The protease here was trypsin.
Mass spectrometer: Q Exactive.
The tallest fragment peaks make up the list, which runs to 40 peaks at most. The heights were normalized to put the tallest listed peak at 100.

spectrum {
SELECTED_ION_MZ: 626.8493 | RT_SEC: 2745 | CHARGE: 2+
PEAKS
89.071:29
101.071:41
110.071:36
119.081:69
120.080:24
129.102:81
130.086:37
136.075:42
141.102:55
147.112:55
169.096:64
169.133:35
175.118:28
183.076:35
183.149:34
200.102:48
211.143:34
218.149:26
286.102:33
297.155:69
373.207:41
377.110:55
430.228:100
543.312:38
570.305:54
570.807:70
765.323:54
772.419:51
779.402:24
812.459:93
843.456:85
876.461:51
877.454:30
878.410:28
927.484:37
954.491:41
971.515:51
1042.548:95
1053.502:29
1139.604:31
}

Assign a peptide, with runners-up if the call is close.
IPAQATQLGPEK [near certain]

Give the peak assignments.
{"y1": 147.112, "y3": 373.207, "y4": 430.228, "y5": 543.312, "y7": 772.419, "y8": 843.456, "y9": 971.515, "y10": 1042.548, "y11": 1139.604, "y11++": 570.305, "b2": 211.143, "y1-H2O": 129.102, "y1-NH3": 130.086, "y9-NH3": 954.491, "a2": 183.149, "PAQ internal": 297.155, "immonium Q": 101.071, "y11++ 13C": 570.807}